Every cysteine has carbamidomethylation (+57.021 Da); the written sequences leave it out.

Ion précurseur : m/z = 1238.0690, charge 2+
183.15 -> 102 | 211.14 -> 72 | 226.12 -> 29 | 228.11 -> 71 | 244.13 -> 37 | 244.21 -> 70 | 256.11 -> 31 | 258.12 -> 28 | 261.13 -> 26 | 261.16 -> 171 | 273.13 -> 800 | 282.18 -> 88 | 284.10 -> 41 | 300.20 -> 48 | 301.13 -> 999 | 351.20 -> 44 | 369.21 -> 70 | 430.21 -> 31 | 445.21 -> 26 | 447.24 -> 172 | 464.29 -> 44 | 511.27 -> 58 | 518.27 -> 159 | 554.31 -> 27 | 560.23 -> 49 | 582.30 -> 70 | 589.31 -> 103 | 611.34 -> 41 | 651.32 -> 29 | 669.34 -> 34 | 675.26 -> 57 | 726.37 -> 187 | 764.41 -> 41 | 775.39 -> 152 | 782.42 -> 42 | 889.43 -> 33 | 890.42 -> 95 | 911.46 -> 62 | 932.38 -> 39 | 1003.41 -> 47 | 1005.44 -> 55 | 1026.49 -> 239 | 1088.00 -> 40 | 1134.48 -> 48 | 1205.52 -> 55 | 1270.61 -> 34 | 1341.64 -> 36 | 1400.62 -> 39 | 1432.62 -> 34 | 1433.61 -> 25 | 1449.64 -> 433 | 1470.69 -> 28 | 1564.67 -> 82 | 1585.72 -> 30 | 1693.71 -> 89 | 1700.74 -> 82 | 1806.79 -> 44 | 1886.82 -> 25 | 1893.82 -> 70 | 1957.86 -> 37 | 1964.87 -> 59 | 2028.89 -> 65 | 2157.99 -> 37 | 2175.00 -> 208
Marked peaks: {"y2 +NK": 261.16, "y3 +W": 447.24, "y4 +A": 518.27, "y5 +A": 589.31, "y6 +W": 775.39, "y7 +D": 890.42, "y8 +D": 1005.44, "y9 +E": 1134.48, "y10 +A": 1205.52, "y12 +PF": 1449.64, "y13 +D": 1564.67, "y14 +E": 1693.71, "y15 +I": 1806.79, "y16 +S": 1893.82, "y17 +A": 1964.87, "y19 +PI": 2175.00, "y19++": 1088.00, "b2 +HY": 301.13, "b4 +PI": 511.27, "b5 +A": 582.30, "b6 +S": 669.34, "b7 +I": 782.42, "b8 +E": 911.46, "b9 +D": 1026.49, "b11 +PF": 1270.61, "b12 +A": 1341.64, "b13 +E": 1470.69, "b14 +D": 1585.72, "b15 +D": 1700.74, "b16 +W": 1886.82, "b17 +A": 1957.86, "b18 +A": 2028.89, "y2-NH3": 244.13, "y3-NH3": 430.21, "y12-NH3": 1432.62, "y19-NH3": 2157.99, "b6-H2O": 651.32, "b7-H2O": 764.41, "a2": 273.13, "a5": 554.31, "PI-CO internal": 183.15, "PI internal": 211.14, "WA internal": 258.12, "YP internal": 261.13, "PIA internal": 282.18, "PIAS internal": 369.21, "PFAE internal": 445.21, "PFAED internal": 560.23, "PIASIE internal": 611.34, "PFAEDD internal": 675.26}
Peptide matches:
1. HYPIASIEDPFAEDDWAAWNK (99%)
Modifications: none
Elemental formula: C115H155N27O35
Calculated mass: 2474.1179 Da
Precursor mass error: +2.2 ppm
Matched intensity: 88%
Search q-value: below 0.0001
Protein match: Enolase 1 (ENO, P51555)
Residues: 289-309
Protein's organism: Entamoeba histolytica
Measured neutral mass: 2474.123 Da
Order not fixed by the main ion series: H1-Y2, P3-I4, P10-F11, N20-K21

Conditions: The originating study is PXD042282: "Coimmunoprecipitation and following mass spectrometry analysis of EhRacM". This one is from Entamoeba histolytica HM-1:IMSS. Sample details: strain: HM-1:IMSS; material: trophozoites; genotype: empty vector (pEhEx-HA mock); treatment: DSP crosslinking; medium: BIS medium; extract: anti-HA co-immunoprecipitation eluate. The digest was prepared with trypsin. The mass spectrometer was Orbitrap Fusion Lumos.